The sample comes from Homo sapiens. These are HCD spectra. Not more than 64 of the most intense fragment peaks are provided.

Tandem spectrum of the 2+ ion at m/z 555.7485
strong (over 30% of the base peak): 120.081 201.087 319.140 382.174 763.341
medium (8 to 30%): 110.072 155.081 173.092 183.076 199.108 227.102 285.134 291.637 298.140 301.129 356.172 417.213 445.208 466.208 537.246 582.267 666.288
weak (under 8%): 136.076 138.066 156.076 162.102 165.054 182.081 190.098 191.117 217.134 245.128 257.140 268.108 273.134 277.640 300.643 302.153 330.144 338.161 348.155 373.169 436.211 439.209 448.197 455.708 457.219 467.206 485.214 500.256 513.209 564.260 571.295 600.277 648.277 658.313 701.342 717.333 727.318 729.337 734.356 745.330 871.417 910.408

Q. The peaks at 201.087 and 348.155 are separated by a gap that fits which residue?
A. The observed gap, 147.068, agrees with the residue mass of phenylalanine (F), 147.068.

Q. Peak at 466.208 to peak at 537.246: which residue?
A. The spacing of 71.038 matches alanine (A), whose residue mass is 71.037.

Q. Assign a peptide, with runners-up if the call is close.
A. EAFPEAFHY (confidence 99%)

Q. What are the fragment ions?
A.
120.081,imm F
763.341,y6
382.174,y6^2+
319.140,y2
201.087,b2
582.267,internal PEAFH
173.092,a2
537.246,y4
110.072,imm H
666.288,y5
183.076,b2-H2O
227.102,internal PE
298.140,internal PEA
466.208,y3
285.134,internal FH
445.208,b4
199.108,internal PE-CO
356.172,internal AFH
301.129,y2-H2O
417.213,a4
648.277,y5-H2O
910.408,y7
136.076,imm Y
485.214,internal EAFH
745.330,y6-H2O
455.708,y7^2+
182.081,y1
373.169,y6-H2O^2+
217.134,internal FP-CO
257.140,internal FH-CO
245.128,internal FP
348.155,b3
330.144,b3-H2O
448.197,y3-H2O

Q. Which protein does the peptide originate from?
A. Ectonucleotide pyrophosphatase/phosphodiesterase family member 7 (ENPP7, Q6UWV6), residues 313 to 321.